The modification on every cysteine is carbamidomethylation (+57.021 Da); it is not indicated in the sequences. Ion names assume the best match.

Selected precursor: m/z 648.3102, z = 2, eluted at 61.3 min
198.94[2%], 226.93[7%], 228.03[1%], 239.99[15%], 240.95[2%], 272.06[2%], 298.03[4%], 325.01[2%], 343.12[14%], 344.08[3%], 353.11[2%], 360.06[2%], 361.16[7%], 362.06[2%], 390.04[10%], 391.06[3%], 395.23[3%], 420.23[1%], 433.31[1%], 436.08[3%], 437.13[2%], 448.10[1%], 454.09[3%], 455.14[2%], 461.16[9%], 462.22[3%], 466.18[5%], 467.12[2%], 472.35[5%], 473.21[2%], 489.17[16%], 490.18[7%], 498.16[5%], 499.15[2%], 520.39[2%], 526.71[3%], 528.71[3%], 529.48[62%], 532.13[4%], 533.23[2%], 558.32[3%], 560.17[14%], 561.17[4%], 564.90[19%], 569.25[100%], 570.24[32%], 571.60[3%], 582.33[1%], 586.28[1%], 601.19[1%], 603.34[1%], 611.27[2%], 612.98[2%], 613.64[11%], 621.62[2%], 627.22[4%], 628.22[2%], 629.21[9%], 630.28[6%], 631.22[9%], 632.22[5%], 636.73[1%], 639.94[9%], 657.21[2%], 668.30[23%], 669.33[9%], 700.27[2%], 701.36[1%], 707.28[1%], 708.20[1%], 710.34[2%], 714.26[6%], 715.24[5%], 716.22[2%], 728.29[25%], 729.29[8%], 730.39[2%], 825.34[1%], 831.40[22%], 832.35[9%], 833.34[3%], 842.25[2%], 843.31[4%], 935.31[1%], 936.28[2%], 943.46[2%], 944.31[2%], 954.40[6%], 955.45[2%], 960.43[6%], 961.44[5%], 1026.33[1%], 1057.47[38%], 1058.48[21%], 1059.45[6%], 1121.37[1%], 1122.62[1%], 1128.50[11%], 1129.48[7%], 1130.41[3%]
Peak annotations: 361.16 (y2+ +WR), 498.16 (y3+ +H), 627.22 (y4+ +E), 714.26 (y5+ +S), 943.46 (y7+ +TQ), 239.99 (b2+ +(-17.03)-QQ), 353.11 (b3+ +I), 454.09 (b4+ +T), 343.12 (y2-H2O+), 436.08 (b4-H2O+), 325.01 (a3+), 362.06 (y2+ isotope), 499.15 (y3+ isotope), 628.22 (y4+ isotope)
Best candidate: (-17.03)-QQITQSEHWR 0.90
Explained intensity: 10% | Organism: Escherichia coli

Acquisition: The sample was sourced from Escherichia coli. Recorded for this sample: material: cells. Protease: trypsin. Which instrument and fragmentation? LTQ Orbitrap Elite and CID. Low-resolution MS/MS; allow 0.5 m/z on fragment masses.